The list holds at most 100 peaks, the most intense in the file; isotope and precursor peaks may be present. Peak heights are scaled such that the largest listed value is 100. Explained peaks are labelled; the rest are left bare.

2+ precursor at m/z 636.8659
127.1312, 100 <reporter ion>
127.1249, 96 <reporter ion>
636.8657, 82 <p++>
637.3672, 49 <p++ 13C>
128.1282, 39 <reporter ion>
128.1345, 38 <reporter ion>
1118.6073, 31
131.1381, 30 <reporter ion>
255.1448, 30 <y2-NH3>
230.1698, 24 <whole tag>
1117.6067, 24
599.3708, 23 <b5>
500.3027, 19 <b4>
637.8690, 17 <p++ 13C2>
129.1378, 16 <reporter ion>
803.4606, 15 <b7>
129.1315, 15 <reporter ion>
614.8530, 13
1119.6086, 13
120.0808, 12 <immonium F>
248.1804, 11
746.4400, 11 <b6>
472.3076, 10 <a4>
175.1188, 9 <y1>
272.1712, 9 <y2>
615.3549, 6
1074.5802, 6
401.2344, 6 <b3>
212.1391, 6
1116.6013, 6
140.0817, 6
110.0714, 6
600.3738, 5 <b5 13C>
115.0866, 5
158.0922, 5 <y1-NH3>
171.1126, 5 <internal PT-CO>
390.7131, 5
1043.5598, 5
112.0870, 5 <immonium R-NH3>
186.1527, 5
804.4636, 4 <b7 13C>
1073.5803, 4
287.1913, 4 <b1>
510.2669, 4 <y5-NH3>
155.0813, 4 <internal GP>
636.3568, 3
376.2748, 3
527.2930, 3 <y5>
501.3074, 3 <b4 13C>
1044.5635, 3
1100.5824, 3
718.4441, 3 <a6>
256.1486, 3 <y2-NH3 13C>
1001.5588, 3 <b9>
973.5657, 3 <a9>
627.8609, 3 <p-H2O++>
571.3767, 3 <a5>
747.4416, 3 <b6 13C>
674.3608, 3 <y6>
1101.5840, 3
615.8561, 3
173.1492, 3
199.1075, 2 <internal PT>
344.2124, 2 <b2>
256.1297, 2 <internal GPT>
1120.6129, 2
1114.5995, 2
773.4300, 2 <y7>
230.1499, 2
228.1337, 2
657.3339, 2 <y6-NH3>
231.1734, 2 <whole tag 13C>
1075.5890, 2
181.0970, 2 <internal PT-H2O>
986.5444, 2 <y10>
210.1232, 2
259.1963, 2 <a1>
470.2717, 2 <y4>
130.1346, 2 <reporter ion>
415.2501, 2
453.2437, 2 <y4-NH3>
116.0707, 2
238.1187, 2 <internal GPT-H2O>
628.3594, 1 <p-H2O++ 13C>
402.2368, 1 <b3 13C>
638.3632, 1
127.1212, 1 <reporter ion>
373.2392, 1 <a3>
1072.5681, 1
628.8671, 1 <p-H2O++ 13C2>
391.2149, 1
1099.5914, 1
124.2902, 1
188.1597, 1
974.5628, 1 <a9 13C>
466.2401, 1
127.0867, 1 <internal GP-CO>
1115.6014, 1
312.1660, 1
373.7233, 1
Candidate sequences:
1. [+229.1629]-GGGVVFGPTPR | 0.99
Mass error: -1.3 ppm
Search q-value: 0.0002
Neutral mass: 1271.717 Da

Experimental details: Peptides were produced with trypsin as the protease. Instrument: Q Exactive, HCD.